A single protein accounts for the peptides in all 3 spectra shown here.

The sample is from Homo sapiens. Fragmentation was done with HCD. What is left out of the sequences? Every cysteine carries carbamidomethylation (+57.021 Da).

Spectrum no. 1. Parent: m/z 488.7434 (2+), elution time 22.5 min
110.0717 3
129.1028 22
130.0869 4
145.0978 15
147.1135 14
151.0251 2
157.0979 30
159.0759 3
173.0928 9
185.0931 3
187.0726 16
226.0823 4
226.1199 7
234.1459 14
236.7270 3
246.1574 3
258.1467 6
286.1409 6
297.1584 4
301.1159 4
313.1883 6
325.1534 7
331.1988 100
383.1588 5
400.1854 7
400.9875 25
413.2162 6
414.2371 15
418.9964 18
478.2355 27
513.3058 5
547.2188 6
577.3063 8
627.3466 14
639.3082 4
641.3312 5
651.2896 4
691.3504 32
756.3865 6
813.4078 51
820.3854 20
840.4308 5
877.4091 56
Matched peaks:
* 331.1988 = y3+
* 877.4091 = y8+
* 691.3504 = y6+
* 157.0979 = b2+
* 478.2355 = y4+
* 129.1028 = a2+
* 820.3854 = y7+
* 187.0726 = int GE
* 414.2371 = y4-CH4SO+
* 147.1135 = y1+
* 234.1459 = y2+
* 627.3466 = y6-CH4SO+
* 577.3063 = y5+
* 400.1854 = b4+
* 756.3865 = y7-CH4SO+
* 313.1883 = y3-H2O+
* 258.1467 = a3+
* 286.1409 = b3+
* 513.3058 = y5-CH4SO+
* 383.1588 = b4-NH3+
* 130.0869 = y1-NH3+
* 301.1159 = int GEN
* 185.0931 = int PS
* 159.0759 = int GE-CO
Peptide candidates:
1. VGENVM[Oxidation]PSK - 99%

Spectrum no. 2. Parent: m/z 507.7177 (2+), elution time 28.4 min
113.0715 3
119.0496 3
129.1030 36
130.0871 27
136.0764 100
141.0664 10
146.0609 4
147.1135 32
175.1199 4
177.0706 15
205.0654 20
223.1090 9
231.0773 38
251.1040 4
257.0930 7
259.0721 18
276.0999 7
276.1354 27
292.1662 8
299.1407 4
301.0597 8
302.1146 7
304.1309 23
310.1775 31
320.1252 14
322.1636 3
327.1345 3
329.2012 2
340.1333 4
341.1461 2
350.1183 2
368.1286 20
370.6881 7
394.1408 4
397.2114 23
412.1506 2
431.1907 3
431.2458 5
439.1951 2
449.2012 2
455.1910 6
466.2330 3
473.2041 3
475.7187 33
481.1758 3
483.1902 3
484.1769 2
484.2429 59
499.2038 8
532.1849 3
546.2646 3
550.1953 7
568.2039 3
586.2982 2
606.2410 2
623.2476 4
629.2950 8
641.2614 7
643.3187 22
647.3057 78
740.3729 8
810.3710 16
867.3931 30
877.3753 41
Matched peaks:
* 136.0764 = Y immonium
* 647.3057 = y5+
* 484.2429 = y4+
* 129.1030 = y1-H2O+
* 475.7187 = precursor-CH4SO++
* 147.1135 = y1+
* 310.1775 = y2+
* 867.3931 = y7+
* 130.0871 = y1-NH3+
* 304.1309 = b3-CH4SO+
* 397.2114 = y3+
* 368.1286 = b3+
* 205.0654 = b2+
* 810.3710 = y6+
* 177.0706 = a2+
* 141.0664 = b2-CH4SO+
* 223.1090 = int YS-CO
* 499.2038 = precursor-NH3++
* 629.2950 = y5-H2O+
* 292.1662 = y2-H2O+
* 641.2614 = b6-CH4SO+
* 340.1333 = a3+
* 251.1040 = int YS
* 299.1407 = int YY-CO
* 466.2330 = y4-H2O+
* 327.1345 = int YY
* 350.1183 = b3-H2O+
Peptide candidates:
1. M[Oxidation]GYYSSYK - 99%

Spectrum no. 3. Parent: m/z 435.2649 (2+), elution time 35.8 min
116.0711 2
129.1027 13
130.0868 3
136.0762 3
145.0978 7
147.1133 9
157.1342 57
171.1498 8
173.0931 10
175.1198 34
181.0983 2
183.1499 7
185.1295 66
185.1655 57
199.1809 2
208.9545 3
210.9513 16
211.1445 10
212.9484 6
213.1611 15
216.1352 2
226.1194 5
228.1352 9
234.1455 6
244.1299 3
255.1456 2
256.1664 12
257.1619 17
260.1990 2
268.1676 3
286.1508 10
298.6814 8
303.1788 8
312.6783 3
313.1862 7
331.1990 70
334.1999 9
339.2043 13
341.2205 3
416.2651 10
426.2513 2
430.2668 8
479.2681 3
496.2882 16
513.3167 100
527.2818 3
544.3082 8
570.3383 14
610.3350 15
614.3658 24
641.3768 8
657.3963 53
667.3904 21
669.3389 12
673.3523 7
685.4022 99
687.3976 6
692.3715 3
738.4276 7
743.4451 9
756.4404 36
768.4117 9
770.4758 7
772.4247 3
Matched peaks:
* 513.3167 = y4+
* 685.4022 = y6+
* 185.1295 = b2+
* 157.1342 = a2+
* 756.4404 = y7+
* 175.1198 = y1+
* 614.3658 = y5+
* 667.3904 = y6-H2O+
* 257.1619 = y4++
* 496.2882 = y4-NH3+
* 339.2043 = b4-H2O+
* 256.1664 = b3+
* 211.1445 = int PL
* 416.2651 = y3+
* 173.0931 = int AT
* 286.1508 = y2-NH3+
* 334.1999 = y6-H2O++
* 303.1788 = y2+
* 298.6814 = y5-H2O++
* 183.1499 = int PL-CO
* 738.4276 = y7-H2O+
* 145.0978 = int AT-CO
* 226.1194 = int AAT-H2O
* 244.1299 = int AAT
Peptide candidates:
1. LAATPLQR - 99%

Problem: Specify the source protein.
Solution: Alpha-1,3-mannosyl-glycoprotein 4-beta-N-acetylglucosaminyltransferase C (MGAT4C, Q9UBM8).

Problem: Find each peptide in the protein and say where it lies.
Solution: LAATPLQR (90-97), MGYYSSYK (312-319), VGENVMPSK (413-421).

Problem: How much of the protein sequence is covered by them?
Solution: Residue count: 25 covered of 478 total (5%).